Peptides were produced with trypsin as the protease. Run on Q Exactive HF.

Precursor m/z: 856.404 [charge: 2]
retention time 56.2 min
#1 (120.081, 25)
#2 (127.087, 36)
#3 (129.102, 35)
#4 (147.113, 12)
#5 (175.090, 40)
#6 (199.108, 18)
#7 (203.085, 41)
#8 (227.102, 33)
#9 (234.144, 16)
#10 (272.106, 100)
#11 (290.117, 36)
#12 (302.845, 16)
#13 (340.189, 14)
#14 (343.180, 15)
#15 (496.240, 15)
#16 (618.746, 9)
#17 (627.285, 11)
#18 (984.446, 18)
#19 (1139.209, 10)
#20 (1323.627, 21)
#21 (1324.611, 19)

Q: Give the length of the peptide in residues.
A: 15 residues in total.

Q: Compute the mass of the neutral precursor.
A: First m/z − 1.00728, then × 2: 1710.793 Da.

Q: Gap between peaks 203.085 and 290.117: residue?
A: The gap amounts to 87.032; the matching residue is serine (S) at residue mass 87.032.

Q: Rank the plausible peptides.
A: AMSVPELTQQMFDSK (99%)

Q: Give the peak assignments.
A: immonium F = 120.081, y1-H2O = 129.102, y1 = 147.113, a2 = 175.090, int(PE-CO) = 199.108, b2 = 203.085, int(PE) = 227.102, y2 = 234.144, b3-H2O = 272.106, b3 = 290.117, int(PEL) = 340.189, y4 = 496.240, y5 = 627.285, y8 = 984.446, y11 = 1323.627